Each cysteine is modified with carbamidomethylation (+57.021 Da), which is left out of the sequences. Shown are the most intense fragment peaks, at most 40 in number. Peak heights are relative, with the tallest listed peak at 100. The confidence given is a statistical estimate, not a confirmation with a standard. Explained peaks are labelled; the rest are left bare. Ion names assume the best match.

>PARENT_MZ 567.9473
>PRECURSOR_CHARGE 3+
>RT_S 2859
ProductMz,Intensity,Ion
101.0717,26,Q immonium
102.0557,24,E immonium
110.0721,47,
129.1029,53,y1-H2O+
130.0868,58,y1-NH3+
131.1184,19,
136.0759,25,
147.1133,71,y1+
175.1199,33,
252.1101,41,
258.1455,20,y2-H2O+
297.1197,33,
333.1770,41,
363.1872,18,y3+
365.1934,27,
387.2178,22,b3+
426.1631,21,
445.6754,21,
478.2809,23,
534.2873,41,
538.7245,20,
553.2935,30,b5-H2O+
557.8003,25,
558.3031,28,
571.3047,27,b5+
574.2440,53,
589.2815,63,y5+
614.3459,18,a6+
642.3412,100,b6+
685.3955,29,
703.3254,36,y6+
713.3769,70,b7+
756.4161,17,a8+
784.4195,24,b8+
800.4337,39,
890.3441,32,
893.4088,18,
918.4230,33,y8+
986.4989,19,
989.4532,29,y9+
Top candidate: RMVPSAAASQNPESEK 0.99
Formula: C69H116N22O26S; Theoretical neutral mass: 1700.8152 Da; Error: +2.9 ppm; Intensity explained: 54%; Source protein: Serine protease FAM111A (FAM111A, Q96PZ2); Species: Homo sapiens; Stretches of unproven order: R1-V3, P4-S5, S9-Q10, P12-E13, S14-E15

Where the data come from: Organism(s): Homo sapiens. Recorded for this sample: material: cell line; strain: IGROV1. Digestion was done with trypsin. Precursors were fragmented using HCD.